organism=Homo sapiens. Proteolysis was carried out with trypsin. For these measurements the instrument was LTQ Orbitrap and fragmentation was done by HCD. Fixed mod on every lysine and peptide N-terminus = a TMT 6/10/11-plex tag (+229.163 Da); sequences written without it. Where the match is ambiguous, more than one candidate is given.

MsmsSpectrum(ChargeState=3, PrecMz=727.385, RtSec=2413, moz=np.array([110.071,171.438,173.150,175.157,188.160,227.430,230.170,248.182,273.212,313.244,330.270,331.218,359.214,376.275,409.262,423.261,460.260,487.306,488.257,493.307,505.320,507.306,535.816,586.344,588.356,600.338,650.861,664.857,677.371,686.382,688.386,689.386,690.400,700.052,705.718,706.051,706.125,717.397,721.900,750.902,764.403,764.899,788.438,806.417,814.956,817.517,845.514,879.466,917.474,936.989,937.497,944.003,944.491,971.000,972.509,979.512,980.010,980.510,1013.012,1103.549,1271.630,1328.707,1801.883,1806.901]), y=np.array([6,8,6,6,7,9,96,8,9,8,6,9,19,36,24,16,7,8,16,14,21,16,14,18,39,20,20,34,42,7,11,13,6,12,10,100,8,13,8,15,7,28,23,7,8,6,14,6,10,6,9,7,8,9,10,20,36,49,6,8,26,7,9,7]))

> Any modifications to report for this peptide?
Yes. What should be reported: oxidation on M11.

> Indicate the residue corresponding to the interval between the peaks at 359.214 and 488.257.
The two peaks differ by 129.043; this matches glutamate (E), residue mass 129.043.

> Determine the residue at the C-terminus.
Lysine, written K.

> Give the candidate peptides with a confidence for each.
EEKPAGEEAEM[+15.9949]EK
ID confidence: 0.99

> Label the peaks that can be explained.
  376.275 y1
  505.320 y2
  359.214 b1
  488.257 b2
  845.514 b3
  423.261 b3^2
  507.306 b5^2
  535.816 b6^2
  600.338 b7^2
  1328.707 b8
  664.857 b8^2
  764.899 b10^2
  487.306 y2-H2O
  588.356 y3-CH4SO
  717.397 y4-CH4SO
  788.438 y5-CH4SO
  917.474 y6-CH4SO
  1103.549 y8-CH4SO
  1271.630 y10-CH4SO
  331.218 a1
  460.260 a2
  817.517 a3
  706.051 p-CH4SO^3
  230.170 whole tag

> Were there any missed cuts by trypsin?
Missed cleavages: none.